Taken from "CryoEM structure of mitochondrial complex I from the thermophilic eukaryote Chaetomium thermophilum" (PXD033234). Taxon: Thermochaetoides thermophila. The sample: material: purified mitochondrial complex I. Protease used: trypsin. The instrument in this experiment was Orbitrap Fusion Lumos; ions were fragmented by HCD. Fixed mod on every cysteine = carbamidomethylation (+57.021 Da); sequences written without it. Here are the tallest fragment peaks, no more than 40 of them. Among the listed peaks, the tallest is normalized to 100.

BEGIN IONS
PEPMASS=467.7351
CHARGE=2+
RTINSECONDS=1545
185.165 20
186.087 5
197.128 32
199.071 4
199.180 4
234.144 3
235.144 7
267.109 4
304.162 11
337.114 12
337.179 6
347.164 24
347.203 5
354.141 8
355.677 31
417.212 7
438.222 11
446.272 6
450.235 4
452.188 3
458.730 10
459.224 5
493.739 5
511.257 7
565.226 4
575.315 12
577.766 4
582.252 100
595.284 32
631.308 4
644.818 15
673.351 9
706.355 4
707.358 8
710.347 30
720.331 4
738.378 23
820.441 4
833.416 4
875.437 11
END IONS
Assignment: (pyro)-QIKDYER
Confidence: likely
Close rivals: none found
Neutral mass: 933.456 Da
Assigned peaks: 197.128 -> a2 | 304.162 -> y2 | 347.164 -> y5-NH3(2+) | 355.677 -> y5(2+) | 450.235 -> b4-H2O | 458.730 -> precursor-H2O(2+) | 459.224 -> precursor-NH3(2+) | 565.226 -> y4-NH3 | 582.252 -> y4 | 631.308 -> b5 | 710.347 -> y5
Probably mixed in: IVGQEHYEVATR (3+, m/z 467.91): 347.203 -> y3 | 446.272 -> y4 | 575.315 -> y5 | 738.378 -> y6 | 875.437 -> y7